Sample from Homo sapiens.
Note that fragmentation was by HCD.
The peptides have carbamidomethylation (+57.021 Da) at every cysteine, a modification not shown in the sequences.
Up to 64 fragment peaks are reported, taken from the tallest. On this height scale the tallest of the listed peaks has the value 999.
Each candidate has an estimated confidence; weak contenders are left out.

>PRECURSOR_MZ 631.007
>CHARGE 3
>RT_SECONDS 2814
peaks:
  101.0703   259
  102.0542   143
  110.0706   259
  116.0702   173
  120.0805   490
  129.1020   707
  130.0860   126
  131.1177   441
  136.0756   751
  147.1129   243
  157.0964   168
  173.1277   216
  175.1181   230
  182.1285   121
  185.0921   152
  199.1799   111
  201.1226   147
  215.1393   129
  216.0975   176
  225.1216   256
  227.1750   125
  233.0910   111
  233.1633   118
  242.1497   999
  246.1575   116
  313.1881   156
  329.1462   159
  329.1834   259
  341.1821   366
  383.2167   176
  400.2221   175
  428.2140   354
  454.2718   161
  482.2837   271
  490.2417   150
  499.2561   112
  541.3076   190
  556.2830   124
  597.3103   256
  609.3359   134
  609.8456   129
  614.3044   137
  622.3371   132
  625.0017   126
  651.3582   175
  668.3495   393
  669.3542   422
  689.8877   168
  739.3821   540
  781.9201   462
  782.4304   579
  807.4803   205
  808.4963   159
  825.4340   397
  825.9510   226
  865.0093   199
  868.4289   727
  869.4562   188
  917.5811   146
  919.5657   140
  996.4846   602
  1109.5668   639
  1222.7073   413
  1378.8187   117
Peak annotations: y1 +R = 175.1181; y2 +A = 246.1575; y3 +H = 383.2167; y4 +V = 482.2837; y5 +D = 597.3103; y6 +A = 668.3495; y7 +A = 739.3821; y8 +E = 868.4289; y9 +Q = 996.4846; y10 +L = 1109.5668; y13²⁺ +GVI = 689.8877; y15²⁺ +PS = 781.9201; y16²⁺ +S = 825.4340; b2 +IQ = 242.1497; b3 +S = 329.1834; b7 = 669.3542; b8 +I = 782.4304; y9-NH3²⁺ = 490.2417; b2-NH3 = 225.1216; b7-H2O = 651.3582; parent-H2O³⁺ = 625.0017; int. GV-CO = 129.1020; int. GV = 157.0964; int. SP = 185.0921; int. IL-CO = 199.1799; int. QS = 216.0975; int. IL = 227.1750; int. QEA = 329.1462; int. PSGV = 341.1821; Q immonium = 101.0703; E immonium = 102.0542; H immonium = 110.0706
Rank 1: IQSPSGVILQEAADVHAR (near certain, 99%)
Modified residues: none
Molecular formula: C81H135N25O27
Measured neutral mass: 1889.999 Da